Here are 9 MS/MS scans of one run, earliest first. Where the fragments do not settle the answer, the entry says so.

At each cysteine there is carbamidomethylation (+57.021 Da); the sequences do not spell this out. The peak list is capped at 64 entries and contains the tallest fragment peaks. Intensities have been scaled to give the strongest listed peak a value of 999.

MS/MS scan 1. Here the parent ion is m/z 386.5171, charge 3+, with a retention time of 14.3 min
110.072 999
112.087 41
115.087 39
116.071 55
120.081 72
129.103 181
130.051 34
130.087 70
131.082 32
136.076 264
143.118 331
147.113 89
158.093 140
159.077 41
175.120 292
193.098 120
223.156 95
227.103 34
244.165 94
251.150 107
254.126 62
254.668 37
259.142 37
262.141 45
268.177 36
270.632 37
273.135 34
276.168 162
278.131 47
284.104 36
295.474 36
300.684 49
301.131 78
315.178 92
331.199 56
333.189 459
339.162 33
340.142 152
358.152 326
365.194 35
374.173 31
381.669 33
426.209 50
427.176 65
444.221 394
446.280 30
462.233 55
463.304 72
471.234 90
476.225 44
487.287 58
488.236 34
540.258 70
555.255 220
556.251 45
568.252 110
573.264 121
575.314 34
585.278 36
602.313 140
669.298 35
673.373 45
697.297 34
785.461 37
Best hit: GYHLNEE[-18.0106]GTR (confidence 0.85)
Fragment assignments:
- immonium H, 110.072
- y3, 333.189
- y4, 444.221
- b3, 358.152
- y1, 175.120
- immonium Y, 136.076
- y5-H2O, 555.255
- y2, 276.168
- b3-H2O, 340.142
- y1-NH3, 158.093
- y5, 573.264
- a2, 193.098
- b5-NH3, 568.252
- internal-HL, 251.150
- internal-HL-CO, 223.156
- y3-H2O, 315.178
- b4, 471.234
- internal-YH, 301.131
- y4-H2O, 426.209
- y5-H2O++, 278.131
- internal-GT, 159.077
- immonium R-NH3, 112.087
- y2-NH3, 259.142
- b5, 585.278
- internal-HLN, 365.194
- y6-H2O, 669.298
- internal-YH-CO, 273.135
- b6-NH3, 697.297
- internal-GT-CO, 131.082

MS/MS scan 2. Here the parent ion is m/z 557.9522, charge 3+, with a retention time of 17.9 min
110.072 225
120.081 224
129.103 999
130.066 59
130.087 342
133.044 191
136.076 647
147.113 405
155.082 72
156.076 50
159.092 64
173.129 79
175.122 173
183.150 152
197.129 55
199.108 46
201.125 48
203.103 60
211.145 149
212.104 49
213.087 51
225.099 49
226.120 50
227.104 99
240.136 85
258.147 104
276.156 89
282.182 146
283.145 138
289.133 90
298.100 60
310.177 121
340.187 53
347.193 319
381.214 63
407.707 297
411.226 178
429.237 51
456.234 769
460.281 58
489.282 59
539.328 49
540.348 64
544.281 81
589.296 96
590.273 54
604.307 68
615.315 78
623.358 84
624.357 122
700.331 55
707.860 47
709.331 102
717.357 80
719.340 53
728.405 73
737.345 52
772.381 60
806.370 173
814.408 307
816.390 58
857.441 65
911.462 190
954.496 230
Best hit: KQ[+0.9840]TACKPEIAYAYK (confidence 0.99)
Fragment assignments:
- y1-H2O, 129.103
- immonium Y, 136.076
- y1, 147.113
- y1-NH3, 130.087
- y8, 954.496
- immonium C(cam), 133.044
- internal-PEIA, 411.226
- y2, 310.177
- b2, 258.147
- b2-H2O, 240.136
- y4, 544.281
- y5, 615.315
- y6, 728.405
- y7, 857.441
- y3, 381.214
- y13++, 772.381
- internal-PEI, 340.187
- y12++, 707.860

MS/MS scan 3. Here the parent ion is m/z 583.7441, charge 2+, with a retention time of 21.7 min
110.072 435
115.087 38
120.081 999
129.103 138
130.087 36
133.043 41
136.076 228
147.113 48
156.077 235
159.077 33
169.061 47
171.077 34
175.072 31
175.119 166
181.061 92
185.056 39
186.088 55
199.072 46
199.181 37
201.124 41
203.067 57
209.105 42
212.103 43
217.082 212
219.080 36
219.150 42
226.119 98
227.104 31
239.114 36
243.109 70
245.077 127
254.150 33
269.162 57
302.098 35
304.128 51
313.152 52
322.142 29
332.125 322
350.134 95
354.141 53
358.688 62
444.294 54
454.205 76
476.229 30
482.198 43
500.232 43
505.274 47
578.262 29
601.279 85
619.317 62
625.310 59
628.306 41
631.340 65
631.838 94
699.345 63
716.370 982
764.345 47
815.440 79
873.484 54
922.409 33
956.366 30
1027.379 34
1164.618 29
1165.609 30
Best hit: DEGTYTCALH (confidence 0.95)
Peptide ends: one end was not made by the enzyme
Fragment assignments:
- immonium H, 110.072
- y1, 156.077
- immonium Y, 136.076
- a2, 217.082
- b2, 245.077
- y5, 601.279
- y2, 269.162
- internal-GTY-H2O, 304.128
- y6, 764.345
- y4, 500.232
- immonium C(cam), 133.043
- b3, 302.098
- y8, 922.409
- internal-GTY, 322.142

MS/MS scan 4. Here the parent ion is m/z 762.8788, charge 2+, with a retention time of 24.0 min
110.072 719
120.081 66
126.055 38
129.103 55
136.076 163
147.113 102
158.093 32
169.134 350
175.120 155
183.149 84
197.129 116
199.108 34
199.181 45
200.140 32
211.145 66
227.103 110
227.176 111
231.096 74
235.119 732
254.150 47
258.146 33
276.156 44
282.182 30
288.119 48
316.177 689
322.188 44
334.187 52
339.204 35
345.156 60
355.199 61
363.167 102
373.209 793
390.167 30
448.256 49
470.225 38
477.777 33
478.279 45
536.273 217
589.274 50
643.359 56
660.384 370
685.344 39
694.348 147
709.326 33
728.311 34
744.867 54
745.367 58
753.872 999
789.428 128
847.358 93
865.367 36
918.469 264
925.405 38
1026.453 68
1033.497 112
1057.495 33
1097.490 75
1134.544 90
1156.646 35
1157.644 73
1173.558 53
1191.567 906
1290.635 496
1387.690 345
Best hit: HPVGTDEEPLQFR (confidence 0.99)
Peptide ends: one end was not made by the enzyme
Fragment assignments:
- precursor-H2O++, 753.872
- y10, 1191.567
- b2, 235.119
- immonium H, 110.072
- b3-H2O, 316.177
- y11, 1290.635
- y5, 660.384
- internal-PV-CO, 169.134
- y12, 1387.690
- y7, 918.469
- y1, 175.120
- y12++, 694.348
- y6, 789.428
- internal-PV, 197.129
- y8, 1033.497
- internal-EP, 227.103
- b8-H2O, 847.358
- y9, 1134.544
- internal-PL-CO, 183.149
- immonium F, 120.081
- internal-PL, 211.145
- internal-PVGT, 355.199
- y5-NH3, 643.359
- y10-H2O, 1173.558
- b3, 334.187
- b6-H2O, 589.274
- internal-PVG, 254.150
- y2, 322.188
- y12-H2O++, 685.344
- internal-PVGTD, 470.225
- b8, 865.367
- internal-PLQ, 339.204
- internal-EP-CO, 199.108
- internal-VGT, 258.146
- b10-H2O, 1057.495
- y1-NH3, 158.093

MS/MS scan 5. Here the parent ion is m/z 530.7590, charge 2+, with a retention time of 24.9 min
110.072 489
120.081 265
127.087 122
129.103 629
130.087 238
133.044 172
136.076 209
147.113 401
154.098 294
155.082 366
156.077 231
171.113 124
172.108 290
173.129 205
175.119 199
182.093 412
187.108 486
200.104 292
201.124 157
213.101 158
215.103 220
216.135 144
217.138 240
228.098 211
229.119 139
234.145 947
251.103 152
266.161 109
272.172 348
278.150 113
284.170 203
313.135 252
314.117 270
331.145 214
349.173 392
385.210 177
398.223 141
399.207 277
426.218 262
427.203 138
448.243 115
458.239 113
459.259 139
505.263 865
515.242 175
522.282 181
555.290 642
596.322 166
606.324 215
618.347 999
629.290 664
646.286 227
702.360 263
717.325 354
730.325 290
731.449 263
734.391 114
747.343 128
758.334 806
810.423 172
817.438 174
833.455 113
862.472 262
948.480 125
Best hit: DVVGYNSLGH (confidence 0.50)
Fragment assignments:
- immonium H, 110.072
- a2, 187.108
- b7-H2O, 717.325
- y7-NH3, 730.325
- y1, 156.077
- b2, 215.103
- immonium Y, 136.076
- y2, 213.101
- y7, 747.343

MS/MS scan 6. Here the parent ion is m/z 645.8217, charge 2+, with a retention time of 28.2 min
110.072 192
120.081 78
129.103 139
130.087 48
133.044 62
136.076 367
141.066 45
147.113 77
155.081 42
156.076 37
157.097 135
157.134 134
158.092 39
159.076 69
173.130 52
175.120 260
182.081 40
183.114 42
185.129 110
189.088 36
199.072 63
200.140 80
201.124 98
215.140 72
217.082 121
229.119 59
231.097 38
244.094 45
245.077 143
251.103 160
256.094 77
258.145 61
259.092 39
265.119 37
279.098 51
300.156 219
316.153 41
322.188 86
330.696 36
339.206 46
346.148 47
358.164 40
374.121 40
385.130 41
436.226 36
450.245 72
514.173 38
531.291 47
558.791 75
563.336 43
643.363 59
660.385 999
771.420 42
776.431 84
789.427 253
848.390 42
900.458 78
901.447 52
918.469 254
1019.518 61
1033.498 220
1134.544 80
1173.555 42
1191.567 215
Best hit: VGTDEEPLQFR (confidence 0.99)
Peptide ends: one end was not made by the enzyme
Fragment assignments:
- y5, 660.385
- y1, 175.120
- y7, 918.469
- y6, 789.427
- y8, 1033.498
- y10, 1191.567
- internal-DE, 245.077
- a2, 129.103
- b2, 157.097
- internal-TD, 217.082
- y2, 322.188
- y9, 1134.544
- immonium F, 120.081
- y7-H2O, 900.458
- y3, 450.245
- internal-GT, 159.076
- internal-TD-H2O, 199.072
- b3, 258.145
- y5-NH3, 643.363
- y7-NH3, 901.447
- internal-PLQ, 339.206
- internal-GT-H2O, 141.066
- y4, 563.336
- y6-H2O, 771.420
- y10-H2O, 1173.555
- internal-DEE, 374.121
- y1-NH3, 158.092
- internal-EE, 259.092
- internal-EE-CO, 231.097
- y5++, 330.696
- internal-TD-CO, 189.088

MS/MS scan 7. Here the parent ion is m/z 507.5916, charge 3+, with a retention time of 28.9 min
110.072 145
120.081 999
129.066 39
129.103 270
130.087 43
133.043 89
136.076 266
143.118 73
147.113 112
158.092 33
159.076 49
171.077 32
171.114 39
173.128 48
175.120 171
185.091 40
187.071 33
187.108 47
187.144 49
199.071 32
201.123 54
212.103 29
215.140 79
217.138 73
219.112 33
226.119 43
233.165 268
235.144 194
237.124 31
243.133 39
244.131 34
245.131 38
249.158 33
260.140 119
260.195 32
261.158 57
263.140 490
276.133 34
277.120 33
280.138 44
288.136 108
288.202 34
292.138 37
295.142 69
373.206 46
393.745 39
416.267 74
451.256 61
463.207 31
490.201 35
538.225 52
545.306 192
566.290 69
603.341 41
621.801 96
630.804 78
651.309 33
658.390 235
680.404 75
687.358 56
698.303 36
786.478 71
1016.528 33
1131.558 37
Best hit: FLEDDDKLEQIR (confidence 0.99)
Peptide ends: one end was not made by the enzyme
Fragment assignments:
- immonium F, 120.081
- a2, 233.165
- y5, 658.390
- y4, 545.306
- y1, 175.120
- y10-H2O++, 621.801
- internal-LE-CO, 215.140
- y10++, 630.804
- y3, 416.267
- y6, 786.478
- y9++, 566.290
- y7++, 451.256
- b2, 261.158
- y11++, 687.358
- internal-LE, 243.133
- y6++, 393.745
- y9, 1131.558
- y2, 288.202
- internal-DK, 244.131
- y1-NH3, 158.092
- y8, 1016.528

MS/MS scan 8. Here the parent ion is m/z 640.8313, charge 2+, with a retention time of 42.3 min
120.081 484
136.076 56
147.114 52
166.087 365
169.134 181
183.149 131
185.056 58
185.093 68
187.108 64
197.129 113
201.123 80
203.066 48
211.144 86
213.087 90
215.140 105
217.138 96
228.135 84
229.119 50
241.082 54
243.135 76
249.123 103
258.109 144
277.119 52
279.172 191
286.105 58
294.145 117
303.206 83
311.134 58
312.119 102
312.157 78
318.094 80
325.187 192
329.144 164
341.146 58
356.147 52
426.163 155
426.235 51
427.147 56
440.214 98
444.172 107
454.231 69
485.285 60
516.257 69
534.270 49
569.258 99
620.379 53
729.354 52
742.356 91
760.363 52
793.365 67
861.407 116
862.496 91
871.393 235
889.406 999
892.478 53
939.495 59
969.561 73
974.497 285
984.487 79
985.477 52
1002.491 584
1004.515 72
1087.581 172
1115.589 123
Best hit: EFTRPEEIIF (confidence 0.99)
Peptide ends: one end was not made by the enzyme
Fragment assignments:
- b7, 889.406
- b8, 1002.491
- immonium F, 120.081
- y1, 166.087
- a8, 974.497
- b7-H2O, 871.393
- y2, 279.172
- a7, 861.407
- internal-EI-CO, 215.140
- a2, 249.123
- b6-H2O, 742.356
- b8-H2O, 984.487
- internal-EI, 243.135
- b4-H2O, 516.257
- b6, 760.363
- internal-PEE, 356.147
- b2, 277.119
- b4, 534.270

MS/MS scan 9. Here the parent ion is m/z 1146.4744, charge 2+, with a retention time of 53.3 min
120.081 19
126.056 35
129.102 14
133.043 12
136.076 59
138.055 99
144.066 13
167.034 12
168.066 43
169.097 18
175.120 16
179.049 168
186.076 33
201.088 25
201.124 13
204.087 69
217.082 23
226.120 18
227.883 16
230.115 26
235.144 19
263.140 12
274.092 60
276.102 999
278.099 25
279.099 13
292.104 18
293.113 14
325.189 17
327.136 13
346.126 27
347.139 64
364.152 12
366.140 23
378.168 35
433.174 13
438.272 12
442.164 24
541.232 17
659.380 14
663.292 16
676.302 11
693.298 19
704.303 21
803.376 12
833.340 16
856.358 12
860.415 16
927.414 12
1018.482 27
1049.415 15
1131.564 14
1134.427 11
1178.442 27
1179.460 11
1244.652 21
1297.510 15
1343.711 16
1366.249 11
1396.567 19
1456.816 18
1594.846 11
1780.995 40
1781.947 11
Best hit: VYDYYETDEFAVAEYSAPC (confidence 0.99)
Peptide ends: one end was not made by the enzyme
Fragment assignments:
- y2, 276.102
- y1, 179.049
- y3, 347.139
- immonium Y, 136.076
- b3, 378.168
- internal-ETD, 346.126
- internal-AE, 201.088
- internal-YDY, 442.164
- internal-TD, 217.082
- b5, 704.303
- immonium F, 120.081
- b11, 1396.567
- a2, 235.144
- internal-AP, 169.097
- b4, 541.232
- b6, 833.340
- b8, 1049.415
- internal-YE, 293.113
- internal-YY, 327.136
- internal-YD, 279.099
- b2, 263.140
- internal-AEY, 364.152
- immonium C(cam), 133.043
- a5, 676.302

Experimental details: The sample analysed here came from Homo sapiens. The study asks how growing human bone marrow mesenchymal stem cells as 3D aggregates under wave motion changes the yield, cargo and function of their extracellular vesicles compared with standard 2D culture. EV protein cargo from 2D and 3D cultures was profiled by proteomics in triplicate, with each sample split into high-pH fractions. Conditions of this sample: strain: primary bone marrow mesenchymal stem cells; material: extracellular vesicles from conditioned medium; treatment: 3D dynamic aggregate culture; medium: alpha-MEM with 10% EV-depleted fetal bovine serum; extract: PEG precipitation, S-trap digest, high pH reversed-phase fractionation. The proteins were cleaved with trypsin. Data acquired on Q Exactive HF.